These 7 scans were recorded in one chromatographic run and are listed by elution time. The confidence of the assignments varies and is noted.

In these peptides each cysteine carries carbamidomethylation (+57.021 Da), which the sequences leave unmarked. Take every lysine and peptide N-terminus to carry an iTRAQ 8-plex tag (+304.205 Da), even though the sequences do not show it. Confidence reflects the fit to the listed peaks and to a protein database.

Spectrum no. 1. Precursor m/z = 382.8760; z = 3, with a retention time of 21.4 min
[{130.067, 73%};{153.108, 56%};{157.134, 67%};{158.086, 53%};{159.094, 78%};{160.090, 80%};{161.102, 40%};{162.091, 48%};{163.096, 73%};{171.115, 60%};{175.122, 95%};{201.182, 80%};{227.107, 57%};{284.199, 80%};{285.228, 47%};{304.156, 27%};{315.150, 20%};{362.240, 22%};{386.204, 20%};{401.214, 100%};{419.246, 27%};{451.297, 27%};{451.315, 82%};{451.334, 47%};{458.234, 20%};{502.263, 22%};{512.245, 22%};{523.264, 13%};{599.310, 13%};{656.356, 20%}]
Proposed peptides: {"WGPTPER": "highly likely, 85%"}
Monoisotopic mass: 1145.6136 Da
Precursor mass error: -6.5 ppm
Observed mass: 1145.606 Da
Ion assignments: 401.214 [y3] | 175.122 [y1] | 159.094 [imm(W)] | 304.156 [y2] | 502.263 [y4] | 599.310 [y5]

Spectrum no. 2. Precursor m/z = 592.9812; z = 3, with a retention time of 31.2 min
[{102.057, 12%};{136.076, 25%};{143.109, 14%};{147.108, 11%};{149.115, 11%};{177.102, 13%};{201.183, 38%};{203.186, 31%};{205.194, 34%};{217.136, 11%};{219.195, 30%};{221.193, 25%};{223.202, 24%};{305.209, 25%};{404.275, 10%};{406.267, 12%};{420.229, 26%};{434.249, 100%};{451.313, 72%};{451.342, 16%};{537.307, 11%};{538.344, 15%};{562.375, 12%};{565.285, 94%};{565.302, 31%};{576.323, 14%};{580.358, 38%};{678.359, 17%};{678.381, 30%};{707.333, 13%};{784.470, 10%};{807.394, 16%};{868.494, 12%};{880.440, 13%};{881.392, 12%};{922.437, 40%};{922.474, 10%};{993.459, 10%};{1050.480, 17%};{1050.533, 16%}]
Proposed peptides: {"EMIEDAGFEK": "more likely than not, 75%"}
Observed mass: 1775.922 Da
Ion assignments: 434.249 [b1] | 451.313 [y1] | 922.437 [b5] | 580.358 [y2] | 565.302 [b2] | 678.381 [b3] | 305.209 [tag ion] | 1050.480 [b7] | 406.267 [a1] | 537.307 [a2] | 993.459 [b6]

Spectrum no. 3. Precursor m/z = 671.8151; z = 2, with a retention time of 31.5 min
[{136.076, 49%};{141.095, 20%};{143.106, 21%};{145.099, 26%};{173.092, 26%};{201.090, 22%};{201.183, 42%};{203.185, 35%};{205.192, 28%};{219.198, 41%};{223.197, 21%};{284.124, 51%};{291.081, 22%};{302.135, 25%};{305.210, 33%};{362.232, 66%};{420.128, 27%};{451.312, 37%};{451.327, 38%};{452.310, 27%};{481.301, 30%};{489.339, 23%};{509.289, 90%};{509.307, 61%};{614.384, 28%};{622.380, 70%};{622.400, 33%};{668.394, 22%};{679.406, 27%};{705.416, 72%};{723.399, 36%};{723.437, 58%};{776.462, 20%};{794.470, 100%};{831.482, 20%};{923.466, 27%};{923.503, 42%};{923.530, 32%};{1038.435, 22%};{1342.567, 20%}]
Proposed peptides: unknown
Observed mass: 1341.616 Da

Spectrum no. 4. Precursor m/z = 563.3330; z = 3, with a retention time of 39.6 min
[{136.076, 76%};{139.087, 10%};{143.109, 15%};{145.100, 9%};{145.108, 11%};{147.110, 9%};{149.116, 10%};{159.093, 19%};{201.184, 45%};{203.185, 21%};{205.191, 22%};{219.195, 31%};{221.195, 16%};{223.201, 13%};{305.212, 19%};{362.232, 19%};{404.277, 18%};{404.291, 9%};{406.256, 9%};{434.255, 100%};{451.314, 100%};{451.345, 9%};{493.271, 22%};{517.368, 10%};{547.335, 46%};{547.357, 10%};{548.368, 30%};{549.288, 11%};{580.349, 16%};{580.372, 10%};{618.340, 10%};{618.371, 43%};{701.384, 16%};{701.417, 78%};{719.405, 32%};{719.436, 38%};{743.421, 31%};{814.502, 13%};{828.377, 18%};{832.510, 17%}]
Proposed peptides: {"EIATLIYEK": "highly likely, 95%"}
Monoisotopic mass: 1687.0017 Da
Precursor mass error: -14.5 ppm
Observed mass: 1686.977 Da
Ion assignments: 434.255 [b1] | 451.314 [y1] | 701.417 [b4-H2O] | 136.076 [imm(Y)] | 547.335 [b2] | 618.371 [b3] | 719.436 [b4] | 743.421 [y3] | 305.212 [tag ion] | 832.510 [b5] | 814.502 [b5-H2O] | 580.372 [y2] | 406.256 [a1]

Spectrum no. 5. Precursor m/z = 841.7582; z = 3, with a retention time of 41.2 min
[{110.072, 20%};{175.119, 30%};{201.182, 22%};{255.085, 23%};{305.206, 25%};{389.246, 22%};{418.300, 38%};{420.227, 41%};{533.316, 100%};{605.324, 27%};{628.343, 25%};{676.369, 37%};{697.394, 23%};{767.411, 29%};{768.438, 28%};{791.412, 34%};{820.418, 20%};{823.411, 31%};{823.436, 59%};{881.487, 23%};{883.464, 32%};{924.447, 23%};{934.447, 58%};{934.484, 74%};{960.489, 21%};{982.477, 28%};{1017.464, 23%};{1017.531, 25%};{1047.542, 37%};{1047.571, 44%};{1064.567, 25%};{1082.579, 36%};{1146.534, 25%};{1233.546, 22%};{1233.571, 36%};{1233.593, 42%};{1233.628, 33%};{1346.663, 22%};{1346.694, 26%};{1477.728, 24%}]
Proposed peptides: unknown
Observed mass: 2522.253 Da

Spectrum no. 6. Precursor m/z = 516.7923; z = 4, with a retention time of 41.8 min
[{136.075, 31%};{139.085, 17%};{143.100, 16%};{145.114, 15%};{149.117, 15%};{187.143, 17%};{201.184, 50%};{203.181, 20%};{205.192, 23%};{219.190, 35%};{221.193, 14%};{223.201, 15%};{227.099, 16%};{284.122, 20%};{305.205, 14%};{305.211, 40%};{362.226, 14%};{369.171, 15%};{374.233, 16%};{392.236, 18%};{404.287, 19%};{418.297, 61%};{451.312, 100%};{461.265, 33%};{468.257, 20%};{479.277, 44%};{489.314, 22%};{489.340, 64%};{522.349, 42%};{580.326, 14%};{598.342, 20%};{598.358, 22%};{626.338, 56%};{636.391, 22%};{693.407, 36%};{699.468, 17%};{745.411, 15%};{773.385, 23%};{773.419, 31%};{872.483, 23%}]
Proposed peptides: {"SSFFVNGLTLGGQK isolated at M+1": "highly likely, 85%"}
Monoisotopic mass: 2062.1672 Da
Observed mass: 2063.140 Da (M+1 peak)
Ion assignments: 451.312 [y1] | 626.338 [b3] | 479.277 [b2] | 305.211 [tag ion] | 693.407 [y4] | 461.265 [b2-H2O] | 773.419 [b4] | 872.483 [b5] | 598.358 [a3] | 636.391 [y3] | 392.236 [b1] | 745.411 [a4]

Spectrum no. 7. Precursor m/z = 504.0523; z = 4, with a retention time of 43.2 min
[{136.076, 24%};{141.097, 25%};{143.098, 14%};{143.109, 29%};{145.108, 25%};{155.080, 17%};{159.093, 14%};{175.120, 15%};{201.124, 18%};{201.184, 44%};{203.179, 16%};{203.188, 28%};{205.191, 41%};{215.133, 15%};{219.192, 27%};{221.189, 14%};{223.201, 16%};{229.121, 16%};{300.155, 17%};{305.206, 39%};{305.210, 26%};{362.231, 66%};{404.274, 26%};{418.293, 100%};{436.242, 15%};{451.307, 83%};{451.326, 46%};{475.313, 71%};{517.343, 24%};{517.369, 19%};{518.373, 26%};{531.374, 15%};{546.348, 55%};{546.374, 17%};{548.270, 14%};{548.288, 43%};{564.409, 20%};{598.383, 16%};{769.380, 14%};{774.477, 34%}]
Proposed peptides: not identified
Observed mass: 2012.180 Da

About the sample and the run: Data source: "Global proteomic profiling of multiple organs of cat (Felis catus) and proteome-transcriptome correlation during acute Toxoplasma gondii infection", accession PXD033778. Origin (species): Felis catus. Sample details: time: 7 days post-infection. Enzyme used for proteolysis: trypsin. Spectra from TripleTOF 5600.